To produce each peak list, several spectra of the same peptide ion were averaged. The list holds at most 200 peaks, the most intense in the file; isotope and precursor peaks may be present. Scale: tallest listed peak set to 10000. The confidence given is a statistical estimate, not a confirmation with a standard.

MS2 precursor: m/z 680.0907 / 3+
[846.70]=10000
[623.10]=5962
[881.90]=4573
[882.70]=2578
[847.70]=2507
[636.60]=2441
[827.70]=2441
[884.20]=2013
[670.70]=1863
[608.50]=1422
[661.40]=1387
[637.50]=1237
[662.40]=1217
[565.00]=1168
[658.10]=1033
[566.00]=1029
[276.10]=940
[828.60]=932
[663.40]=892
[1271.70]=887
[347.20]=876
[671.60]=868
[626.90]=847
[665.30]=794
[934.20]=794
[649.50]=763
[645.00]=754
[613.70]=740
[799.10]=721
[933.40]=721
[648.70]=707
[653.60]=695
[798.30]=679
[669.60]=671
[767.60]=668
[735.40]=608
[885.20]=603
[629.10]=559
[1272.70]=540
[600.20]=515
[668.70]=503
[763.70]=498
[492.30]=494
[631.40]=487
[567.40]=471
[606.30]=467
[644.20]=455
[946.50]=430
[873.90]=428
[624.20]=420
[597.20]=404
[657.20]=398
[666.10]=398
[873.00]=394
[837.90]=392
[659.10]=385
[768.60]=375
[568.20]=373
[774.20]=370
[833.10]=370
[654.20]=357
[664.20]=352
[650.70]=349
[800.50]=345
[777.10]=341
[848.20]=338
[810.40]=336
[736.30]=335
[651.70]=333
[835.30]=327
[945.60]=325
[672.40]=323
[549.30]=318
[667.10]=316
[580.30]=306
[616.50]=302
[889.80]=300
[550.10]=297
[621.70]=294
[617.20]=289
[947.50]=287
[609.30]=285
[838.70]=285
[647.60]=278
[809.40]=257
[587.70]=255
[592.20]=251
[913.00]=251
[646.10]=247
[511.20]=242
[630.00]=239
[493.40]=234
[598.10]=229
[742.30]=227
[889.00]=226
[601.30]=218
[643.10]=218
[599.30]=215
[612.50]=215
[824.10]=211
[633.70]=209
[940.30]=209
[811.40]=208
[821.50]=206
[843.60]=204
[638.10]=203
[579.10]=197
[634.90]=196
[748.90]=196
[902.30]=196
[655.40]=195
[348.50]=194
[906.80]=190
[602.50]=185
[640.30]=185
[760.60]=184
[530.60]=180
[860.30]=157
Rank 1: FKAPPILPPHLLQVILNK, 99%
Modified residues: none
Chemical formula: C100H164N24O21
Monoisotopic mass: 2037.2503 Da
Matched intensity: 30%
Cleavages seen: 4 of 17
Order taken from the database: F1-K2, P4-L7, P8-L11, L12-K18
Assignments: 827.70 -> y7, 1271.70 -> y11, 636.60 -> y11²⁺, 846.70 -> y15²⁺, 565.00 -> y15³⁺, 881.90 -> y16²⁺ +A, 276.10 -> b2 +FK, 347.20 -> b3 +A, 828.60 -> y7+i, 1272.70 -> y11+i

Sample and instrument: The sample originates from Rattus norvegicus. Method used for fragmentation: CID. Expect fragment mass errors of up to 0.5 m/z.